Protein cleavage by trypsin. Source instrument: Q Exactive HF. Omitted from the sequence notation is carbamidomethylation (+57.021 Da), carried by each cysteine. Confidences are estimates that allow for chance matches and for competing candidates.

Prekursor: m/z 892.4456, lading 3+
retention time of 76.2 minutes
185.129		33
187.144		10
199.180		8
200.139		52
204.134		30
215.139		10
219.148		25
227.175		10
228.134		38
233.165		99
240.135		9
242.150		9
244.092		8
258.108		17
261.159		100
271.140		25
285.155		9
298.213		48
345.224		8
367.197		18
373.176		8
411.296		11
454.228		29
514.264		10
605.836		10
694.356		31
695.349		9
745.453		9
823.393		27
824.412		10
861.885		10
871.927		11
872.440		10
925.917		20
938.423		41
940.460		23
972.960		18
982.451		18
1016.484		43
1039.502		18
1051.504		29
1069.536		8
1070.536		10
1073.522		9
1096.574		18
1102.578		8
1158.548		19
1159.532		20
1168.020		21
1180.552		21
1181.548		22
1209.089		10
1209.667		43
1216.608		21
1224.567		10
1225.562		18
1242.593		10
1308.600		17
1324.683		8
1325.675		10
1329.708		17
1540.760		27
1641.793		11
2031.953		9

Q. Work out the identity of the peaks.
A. 261.16 b2 | 233.17 a2 | 1016.48 y18^2 | 1209.67 y10 | 204.13 y2 | 454.23 y4 | 1540.76 y13 | 271.14 internal VGN | 1158.55 y21^2 | 1096.57 y9 | 972.96 y17^2 | 367.20 y3 | 1641.79 y14 | 871.93 y15^2 | 1325.68 y11 isotope | 514.26 b5-NH3 | 2031.95 y18 | 285.16 internal GNL | 1324.68 y11

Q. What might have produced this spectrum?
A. IFVGNLSSDTTSEDIRPLFESYGK, 0.99

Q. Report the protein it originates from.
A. RRM domain-containing protein (DPMN_101506, A0A9D4LIW2), residues 5 to 28.